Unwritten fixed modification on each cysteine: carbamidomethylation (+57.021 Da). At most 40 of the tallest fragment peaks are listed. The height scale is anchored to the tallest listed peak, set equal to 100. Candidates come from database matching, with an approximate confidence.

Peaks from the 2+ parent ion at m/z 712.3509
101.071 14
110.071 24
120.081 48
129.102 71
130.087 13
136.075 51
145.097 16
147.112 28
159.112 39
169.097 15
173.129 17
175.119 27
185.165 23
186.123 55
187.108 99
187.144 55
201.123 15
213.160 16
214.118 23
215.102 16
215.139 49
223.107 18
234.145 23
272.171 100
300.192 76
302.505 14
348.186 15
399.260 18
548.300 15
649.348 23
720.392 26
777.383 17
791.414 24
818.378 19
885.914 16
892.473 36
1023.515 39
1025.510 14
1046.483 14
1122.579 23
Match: TLVDM(ox)AYNLDPR
Match probability: 90%
Chemical formula: C61H98N16O21S
Theoretical neutral mass: 1422.6813 Da
Precursor mass error: +4.2 ppm
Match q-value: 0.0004
Neutral mass: 1422.687 Da
Peak labels:
136.075  imm. Y
175.119  y1
187.144  a2
215.139  b2
272.171  y2
777.383  y6
Likely interfering peptide: SVLVMTAATSLNSK/2 at m/z 711.39, with y1 147.112, b2 187.108, y2 234.145, b3 300.192, y3 348.186, b4 399.260, y5 548.300, y6 649.348, y7 720.392, y9 892.473, y10 1023.515, y11 1122.579

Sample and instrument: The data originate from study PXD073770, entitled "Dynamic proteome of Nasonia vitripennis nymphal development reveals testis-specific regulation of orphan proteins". The sample was obtained from Nasonia vitripennis. The proteins underwent trypsin digestion. Data were collected on Q Exactive HF.